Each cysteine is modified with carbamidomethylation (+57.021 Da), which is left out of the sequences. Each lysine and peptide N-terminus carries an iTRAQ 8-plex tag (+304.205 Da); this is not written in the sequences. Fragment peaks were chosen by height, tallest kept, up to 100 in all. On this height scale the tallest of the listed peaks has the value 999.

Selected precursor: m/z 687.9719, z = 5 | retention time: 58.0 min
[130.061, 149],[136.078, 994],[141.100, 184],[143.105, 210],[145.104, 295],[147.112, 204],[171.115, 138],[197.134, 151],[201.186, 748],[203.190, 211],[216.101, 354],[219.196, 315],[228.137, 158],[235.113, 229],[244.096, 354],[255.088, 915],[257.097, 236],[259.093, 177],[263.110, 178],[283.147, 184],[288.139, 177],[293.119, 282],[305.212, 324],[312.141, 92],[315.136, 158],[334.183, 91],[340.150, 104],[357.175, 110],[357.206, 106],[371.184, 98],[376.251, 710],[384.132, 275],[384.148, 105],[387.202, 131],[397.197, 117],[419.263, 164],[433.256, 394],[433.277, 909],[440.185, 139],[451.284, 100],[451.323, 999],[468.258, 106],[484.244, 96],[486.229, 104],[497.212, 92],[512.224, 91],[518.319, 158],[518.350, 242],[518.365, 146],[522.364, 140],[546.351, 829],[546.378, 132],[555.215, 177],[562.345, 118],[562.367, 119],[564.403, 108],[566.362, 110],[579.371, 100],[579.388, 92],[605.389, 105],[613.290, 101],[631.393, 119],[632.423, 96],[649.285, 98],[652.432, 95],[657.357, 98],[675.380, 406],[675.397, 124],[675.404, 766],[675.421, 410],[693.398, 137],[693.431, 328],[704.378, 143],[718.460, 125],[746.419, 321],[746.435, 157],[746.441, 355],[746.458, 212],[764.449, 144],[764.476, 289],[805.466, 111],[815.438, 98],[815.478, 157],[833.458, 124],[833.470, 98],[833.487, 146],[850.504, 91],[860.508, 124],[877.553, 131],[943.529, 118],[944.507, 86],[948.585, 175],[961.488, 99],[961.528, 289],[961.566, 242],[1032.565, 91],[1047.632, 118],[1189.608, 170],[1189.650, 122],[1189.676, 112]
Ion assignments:
* 451.323 = y1
* 579.371 = y2
* 693.431 = y3
* 764.449 = y4
* 877.553 = y5
* 948.585 = y6
* 1047.632 = y7
* 376.251 = b1
* 433.277 = b2
* 546.351 = b3
* 675.397 = b4
* 746.435 = b5
* 833.470 = b6
* 961.528 = b7
* 1189.650 = b9
* 562.345 = y2-NH3
* 860.508 = y5-NH3
* 943.529 = b7-H2O
* 944.507 = b7-NH3
* 518.365 = a3
* 357.175 = int(QID)
* 440.185 = int(FYE)
* 136.078 = imm Y
* 305.212 = whole tag
Plausible peptides:
1) AGLEASQIDFYEINEAFSVVALANQK (prob. 99%)
Mods: only the fixed ones; Elemental formula: C141[13C]14H243N37[15N]2O48; Calculated mass: 3434.8183 Da; Mass error: +1.4 ppm; Matched intensity: 33%; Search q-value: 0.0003; Protein: Acetoacetyl-coenzyme A thiolase (ACAT, A0A0R4UZT6); Organism: Arachis hypogaea; Neutral mass: 3434.823 Da

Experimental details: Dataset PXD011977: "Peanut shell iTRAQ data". The sample is from Arachis hypogaea. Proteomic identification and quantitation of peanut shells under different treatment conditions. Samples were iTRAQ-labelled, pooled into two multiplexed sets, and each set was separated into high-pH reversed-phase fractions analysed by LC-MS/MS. Enzyme: trypsin. Instrument for these spectra: TripleTOF 5600.